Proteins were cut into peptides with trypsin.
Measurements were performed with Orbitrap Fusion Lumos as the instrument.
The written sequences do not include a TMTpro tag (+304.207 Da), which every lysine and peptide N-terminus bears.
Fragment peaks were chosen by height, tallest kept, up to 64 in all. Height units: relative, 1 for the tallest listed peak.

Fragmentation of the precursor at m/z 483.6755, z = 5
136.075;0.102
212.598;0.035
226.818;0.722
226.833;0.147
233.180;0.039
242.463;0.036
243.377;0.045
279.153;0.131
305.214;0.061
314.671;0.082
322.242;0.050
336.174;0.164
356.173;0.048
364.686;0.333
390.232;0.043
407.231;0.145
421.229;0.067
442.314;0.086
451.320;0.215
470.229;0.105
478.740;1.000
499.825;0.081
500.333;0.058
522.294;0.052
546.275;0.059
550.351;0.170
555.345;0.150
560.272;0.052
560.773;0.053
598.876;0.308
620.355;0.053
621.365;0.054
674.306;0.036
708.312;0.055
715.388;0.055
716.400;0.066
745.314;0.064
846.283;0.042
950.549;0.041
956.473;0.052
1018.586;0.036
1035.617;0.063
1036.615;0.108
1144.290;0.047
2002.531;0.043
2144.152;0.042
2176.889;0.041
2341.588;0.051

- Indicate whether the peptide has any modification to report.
  None to report.

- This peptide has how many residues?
  13 residues long.

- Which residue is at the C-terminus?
  Lysine (K).

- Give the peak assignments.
  y1 +K = 451.320, y2++ +K = 442.314, y3++ +D = 499.825, y4++ +T = 550.351, y5++ +P = 598.876, y11+++ = 620.355, b3++ +HND = 336.174, b4++ +G = 364.686, b5++ +L = 421.229, b6 +D = 956.473, b6++ = 478.740, b7++ +Y = 560.272, b4-NH3++ = 356.173, b6-NH3++ = 470.229, imm. Y = 136.075, cleaved tag = 305.214, b7++ iso1 = 560.773

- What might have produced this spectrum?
  1. HNDGLDYVPTDKK: 99%

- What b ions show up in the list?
  b3, b4, b5, b6 and b7.